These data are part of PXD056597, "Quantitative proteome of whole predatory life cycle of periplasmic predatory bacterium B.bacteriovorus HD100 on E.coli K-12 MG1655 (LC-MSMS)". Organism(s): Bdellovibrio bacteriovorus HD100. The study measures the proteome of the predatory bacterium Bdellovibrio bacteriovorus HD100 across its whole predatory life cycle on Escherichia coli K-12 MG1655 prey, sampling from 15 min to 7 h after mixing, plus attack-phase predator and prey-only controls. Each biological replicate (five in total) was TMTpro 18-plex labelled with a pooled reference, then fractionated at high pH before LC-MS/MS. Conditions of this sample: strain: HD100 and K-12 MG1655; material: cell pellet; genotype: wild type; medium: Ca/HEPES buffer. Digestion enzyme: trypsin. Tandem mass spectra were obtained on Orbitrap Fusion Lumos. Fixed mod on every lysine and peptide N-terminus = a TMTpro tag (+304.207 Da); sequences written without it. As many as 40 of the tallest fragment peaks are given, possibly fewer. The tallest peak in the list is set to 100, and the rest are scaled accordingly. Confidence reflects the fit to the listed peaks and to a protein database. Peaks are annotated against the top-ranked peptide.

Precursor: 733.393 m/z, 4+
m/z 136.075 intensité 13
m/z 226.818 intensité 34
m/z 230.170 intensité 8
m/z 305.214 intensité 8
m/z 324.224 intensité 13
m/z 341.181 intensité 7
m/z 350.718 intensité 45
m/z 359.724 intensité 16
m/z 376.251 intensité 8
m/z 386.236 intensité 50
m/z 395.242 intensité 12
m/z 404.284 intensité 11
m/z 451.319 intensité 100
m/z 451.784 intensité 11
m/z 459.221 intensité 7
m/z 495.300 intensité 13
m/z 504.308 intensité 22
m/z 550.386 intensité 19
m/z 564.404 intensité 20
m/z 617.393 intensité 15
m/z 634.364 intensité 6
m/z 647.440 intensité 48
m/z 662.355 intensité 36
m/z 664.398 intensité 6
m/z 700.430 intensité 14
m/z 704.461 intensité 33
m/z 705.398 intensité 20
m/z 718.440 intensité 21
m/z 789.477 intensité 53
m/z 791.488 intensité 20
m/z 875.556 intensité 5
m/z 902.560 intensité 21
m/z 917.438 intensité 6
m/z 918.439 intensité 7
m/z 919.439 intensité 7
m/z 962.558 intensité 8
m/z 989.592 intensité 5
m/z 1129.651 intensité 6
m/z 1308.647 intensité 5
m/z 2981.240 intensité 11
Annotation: 451.32 (y1 +K), 550.39 (y2 +V), 647.44 (y3 +P), 324.22 (y3^2), 704.46 (y4 +G), 791.49 (y5 +S), 962.56 (y7 +GN), 376.25 (b1 +A), 504.31 (b2 +Q), 617.39 (b3 +L), 718.44 (b4 +T), 789.48 (b5 +A), 902.56 (b6 +I), 989.59 (b7 +S), 700.43 (b4-H2O), 1129.65 (b9-H2O), 341.18 (int. SGPV), 136.08 (Y immonium), 305.21 (cleaved tag)
Plausible peptides:
1) AQLTAISGTYVGQMDQGNSGPVK, probability 99%
Intensity explained: 56%; Cleavages seen: 13 of 22; Precursor neutral mass: 2929.543 Da